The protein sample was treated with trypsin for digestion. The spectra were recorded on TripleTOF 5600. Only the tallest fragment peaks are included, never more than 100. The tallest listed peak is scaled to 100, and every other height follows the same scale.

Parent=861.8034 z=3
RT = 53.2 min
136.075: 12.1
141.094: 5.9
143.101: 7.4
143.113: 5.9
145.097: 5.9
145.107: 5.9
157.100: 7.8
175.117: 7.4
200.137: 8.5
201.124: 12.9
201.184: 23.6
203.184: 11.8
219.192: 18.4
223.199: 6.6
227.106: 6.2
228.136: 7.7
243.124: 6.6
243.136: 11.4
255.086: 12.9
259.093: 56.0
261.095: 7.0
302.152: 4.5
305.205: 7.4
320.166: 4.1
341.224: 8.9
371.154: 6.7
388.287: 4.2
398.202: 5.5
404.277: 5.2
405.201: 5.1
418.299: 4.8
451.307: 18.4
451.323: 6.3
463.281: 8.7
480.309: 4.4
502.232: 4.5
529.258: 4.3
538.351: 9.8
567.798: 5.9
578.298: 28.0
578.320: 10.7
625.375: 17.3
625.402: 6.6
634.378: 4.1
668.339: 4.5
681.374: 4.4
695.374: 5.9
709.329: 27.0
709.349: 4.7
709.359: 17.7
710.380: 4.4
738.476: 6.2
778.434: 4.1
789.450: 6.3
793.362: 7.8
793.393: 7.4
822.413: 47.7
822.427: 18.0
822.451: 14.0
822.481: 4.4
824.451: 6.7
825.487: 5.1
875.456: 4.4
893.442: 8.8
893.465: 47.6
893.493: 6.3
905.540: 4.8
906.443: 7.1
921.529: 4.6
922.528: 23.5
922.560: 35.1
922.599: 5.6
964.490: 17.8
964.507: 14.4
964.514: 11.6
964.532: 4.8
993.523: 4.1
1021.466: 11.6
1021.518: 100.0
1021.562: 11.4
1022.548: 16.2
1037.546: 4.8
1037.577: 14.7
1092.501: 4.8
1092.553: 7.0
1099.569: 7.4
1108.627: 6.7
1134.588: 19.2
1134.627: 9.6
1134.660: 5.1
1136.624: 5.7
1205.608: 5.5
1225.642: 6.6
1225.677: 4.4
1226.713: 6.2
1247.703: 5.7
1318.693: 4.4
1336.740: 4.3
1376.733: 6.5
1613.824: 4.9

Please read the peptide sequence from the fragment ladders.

At charge 3+, a precursor m/z of 861.8034 gives a neutral mass of 2582.388 Da.

Here is the y series, read from the C-terminus and starting from water plus a proton (19.018):
y1 451.323: +432.305 = K(+304.21)
y2 538.351: +87.028 = S
y3 625.375: +87.024 = S
y4 738.476: +113.101 = L/I
y6 922.560: +184.084 = a gap (could be P + S, in either order)
y7 1037.577: +115.017 = D
y8 1108.627: +71.050 = A
y10 1336.740: +228.113 = a gap (could be D + L/I, or E + V, or M + P, in either order)
From the last y ion to the whole peptide (MH+): 1246.66 = an unresolved gap

Take a proton (1.007) as the start and read the b series from the N-terminus:
b2 463.281: +462.274 = a gap (could be A + S, or G + T, after taking off the terminal +304.21, in either order)
b3 578.298: +115.017 = D
b4 709.349: +131.051 = M
b5 822.427: +113.078 = L/I
b6 893.465: +71.038 = A
b7 964.507: +71.042 = A
b8 1021.518: +57.011 = G
b10 1247.703: +226.185 = a mass that would fit L/I + L/I
b11 1376.733: +129.030 = E

The complement of y 1108.627 lies 99.04 from b 1376.733: V

So far the sequence reads (462.274 Da)DMLAAG(226.185 Da)EVAD(184.084 Da)LSSK(itraq8), with masses in place of the unread parts. Each L may be isoleucine.

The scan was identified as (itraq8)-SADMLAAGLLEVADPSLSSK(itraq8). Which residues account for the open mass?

The gap of 462.274 is (itraq8)-SA, calculated 462.275.
The gap of 226.185 is LL, calculated 226.168.
The gap of 184.084 is PS, calculated 184.085.
Its calculated mass is 2582.409 Da, and the precursor gives 2582.388.

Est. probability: 99%
Annotated peaks: y1 (451.32), y2 (538.35), y3 (625.38), y4 (738.48), y5 (825.49), y6 (922.56), y7 (1037.58), y8 (1108.63), y10 (1336.74), b2 (463.28), b3 (578.30), b4 (709.35), b5 (822.43), b6 (893.47), b7 (964.51), b8 (1021.52), b9 (1134.63), b10 (1247.70), b11 (1376.73), y6-NH3 (905.54), y10-H2O (1318.69), b6-H2O (875.46), int(ADPS) (371.15)